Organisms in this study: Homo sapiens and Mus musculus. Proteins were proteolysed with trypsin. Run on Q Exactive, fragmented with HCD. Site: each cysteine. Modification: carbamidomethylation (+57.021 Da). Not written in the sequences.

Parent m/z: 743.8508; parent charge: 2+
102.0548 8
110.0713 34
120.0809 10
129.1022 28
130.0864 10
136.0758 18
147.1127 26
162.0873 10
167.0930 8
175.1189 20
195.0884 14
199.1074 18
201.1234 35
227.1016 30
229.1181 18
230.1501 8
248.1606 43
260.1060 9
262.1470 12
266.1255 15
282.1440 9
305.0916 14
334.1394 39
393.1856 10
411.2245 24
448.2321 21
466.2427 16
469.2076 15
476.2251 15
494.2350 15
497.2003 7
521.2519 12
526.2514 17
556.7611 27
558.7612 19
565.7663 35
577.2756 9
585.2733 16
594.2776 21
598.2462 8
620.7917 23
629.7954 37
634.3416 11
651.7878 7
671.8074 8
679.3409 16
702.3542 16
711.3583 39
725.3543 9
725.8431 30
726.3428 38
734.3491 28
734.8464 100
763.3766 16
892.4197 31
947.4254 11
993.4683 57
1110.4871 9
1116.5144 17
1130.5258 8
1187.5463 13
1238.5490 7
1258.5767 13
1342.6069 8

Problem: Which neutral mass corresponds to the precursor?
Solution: First m/z − 1.00728, then × 2: 1485.687 Da.

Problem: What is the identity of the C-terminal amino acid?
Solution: Arginine, written R.

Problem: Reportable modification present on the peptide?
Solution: Yes, specifically deamidation on Q8.

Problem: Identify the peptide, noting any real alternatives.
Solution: EVAGHTEQ[Deamidated]LQMSR (prob. 98%)

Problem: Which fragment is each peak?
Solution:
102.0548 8 a1
110.0713 34 imm(H)
120.0809 10 ?
129.1022 28 ?
130.0864 10 ?
136.0758 18 ?
147.1127 26 ?
162.0873 10 ?
167.0930 8 internal GH-CO
175.1189 20 y1
195.0884 14 internal GH
199.1074 18 ?
201.1234 35 a2
227.1016 30 ?
229.1181 18 b2
230.1501 8 ?
248.1606 43 ?
260.1060 9 internal QM
262.1470 12 ?
266.1255 15 internal AGH
282.1440 9 b3-H2O
305.0916 14 ?
334.1394 39 ?
393.1856 10 ?
411.2245 24 ?
448.2321 21 ?
466.2427 16 a5
469.2076 15 ?
476.2251 15 b5-H2O
494.2350 15 b5
497.2003 7 internal HTEQ[Deamidated]
521.2519 12 y4
526.2514 17 ?
556.7611 27 y9-H2O++
558.7612 19 ?
565.7663 35 y9++
577.2756 9 b6-H2O
585.2733 16 y10-H2O++
594.2776 21 y10++
598.2462 8 ?
620.7917 23 y11-H2O++
629.7954 37 y11++
634.3416 11 ?
651.7878 7 ?
671.8074 8 ?
679.3409 16 ?
702.3542 16 ?
711.3583 39 ?
725.3543 9 ?
725.8431 30 ?
726.3428 38 ?
734.3491 28 ?
734.8464 100 precursor-H2O++
763.3766 16 y6
892.4197 31 y7
947.4254 11 ?
993.4683 57 y8
1110.4871 9 ?
1116.5144 17 ?
1130.5258 8 y9
1187.5463 13 y10
1238.5490 7 ?
1258.5767 13 y11
1342.6069 8 ?

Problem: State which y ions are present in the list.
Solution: y1, y4, y6, y7, y8, y9, y10 and y11.